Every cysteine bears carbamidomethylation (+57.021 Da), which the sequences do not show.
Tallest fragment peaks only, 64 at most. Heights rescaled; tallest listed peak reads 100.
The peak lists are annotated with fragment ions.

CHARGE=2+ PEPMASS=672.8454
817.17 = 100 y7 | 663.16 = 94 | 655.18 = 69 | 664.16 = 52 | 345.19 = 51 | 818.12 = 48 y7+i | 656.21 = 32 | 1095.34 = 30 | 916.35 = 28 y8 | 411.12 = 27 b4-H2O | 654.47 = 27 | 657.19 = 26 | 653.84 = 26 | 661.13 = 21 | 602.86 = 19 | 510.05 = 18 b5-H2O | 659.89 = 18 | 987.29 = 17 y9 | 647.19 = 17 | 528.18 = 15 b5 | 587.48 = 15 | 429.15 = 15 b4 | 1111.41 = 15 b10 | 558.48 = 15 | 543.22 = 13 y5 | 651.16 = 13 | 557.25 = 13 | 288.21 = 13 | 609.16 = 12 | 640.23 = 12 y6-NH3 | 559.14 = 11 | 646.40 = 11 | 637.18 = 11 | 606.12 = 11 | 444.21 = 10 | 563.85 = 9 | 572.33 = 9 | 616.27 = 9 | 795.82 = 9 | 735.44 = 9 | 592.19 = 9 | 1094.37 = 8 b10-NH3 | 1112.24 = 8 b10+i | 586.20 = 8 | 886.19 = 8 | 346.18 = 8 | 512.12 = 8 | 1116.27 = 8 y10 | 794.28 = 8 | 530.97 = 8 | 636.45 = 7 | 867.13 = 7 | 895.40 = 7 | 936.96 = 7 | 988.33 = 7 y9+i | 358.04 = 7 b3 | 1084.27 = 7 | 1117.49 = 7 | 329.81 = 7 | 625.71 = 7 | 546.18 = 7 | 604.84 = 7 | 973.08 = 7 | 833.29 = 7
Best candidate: EVEAVCNPIVSK (almost certain, 99%)
PTMs: only the fixed ones | Molecular formula: C57H97N15O20S | Calculated monoisotopic mass: 1343.6755 Da | Mass error: +0.6 ppm | Intensity explained: 30% | Backbone bonds with an ion: 6 of 11 | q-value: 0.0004

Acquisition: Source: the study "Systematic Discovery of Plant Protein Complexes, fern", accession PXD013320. Sample origin: Ceratopteris richardii. The sample: run type: fraction series; material: frond extract; extract: native extract, size exclusion chromatography. The proteins had been digested by trypsin. The mass spectrometer was Orbitrap Fusion. Expect fragment mass errors of up to 0.5 m/z.